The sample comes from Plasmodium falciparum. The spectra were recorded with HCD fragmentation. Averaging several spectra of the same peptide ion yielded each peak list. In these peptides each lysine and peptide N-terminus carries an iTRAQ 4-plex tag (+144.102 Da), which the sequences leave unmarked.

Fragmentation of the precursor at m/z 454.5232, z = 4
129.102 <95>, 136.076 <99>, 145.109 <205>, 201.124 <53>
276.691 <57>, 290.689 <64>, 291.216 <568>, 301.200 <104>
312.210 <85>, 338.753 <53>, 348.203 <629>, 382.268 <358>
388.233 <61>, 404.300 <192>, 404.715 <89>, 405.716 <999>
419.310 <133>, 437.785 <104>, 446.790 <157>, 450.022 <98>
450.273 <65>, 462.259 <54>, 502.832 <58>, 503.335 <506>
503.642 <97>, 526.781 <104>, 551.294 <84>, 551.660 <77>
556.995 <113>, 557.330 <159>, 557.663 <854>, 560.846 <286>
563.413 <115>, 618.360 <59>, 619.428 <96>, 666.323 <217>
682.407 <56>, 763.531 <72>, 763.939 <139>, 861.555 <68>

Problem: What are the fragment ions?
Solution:
m/z 136.08: Imm-Y
m/z 145.11: whole tag
m/z 201.12: SI internal
m/z 290.69: b2²⁺
m/z 291.22: y1
m/z 338.75: y3²⁺
m/z 348.20: b3²⁺
m/z 382.27: y4²⁺
m/z 388.23: KD internal
m/z 405.72: b4²⁺
m/z 437.79: y5-H2O²⁺
m/z 446.79: y5²⁺
m/z 450.02: precursor-H2O⁴⁺
m/z 450.27: precursor-NH3⁴⁺
m/z 462.26: b5²⁺
m/z 503.34: y6²⁺
m/z 526.78: b6²⁺
m/z 560.85: y7²⁺
m/z 563.41: y2
m/z 618.36: y8²⁺
m/z 763.53: y4

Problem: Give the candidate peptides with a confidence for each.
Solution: {"YKDDLESIKK": "very high, 99%"}

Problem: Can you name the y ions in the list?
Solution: y1, y2, y3, y4, y5, y6, y7 and y8.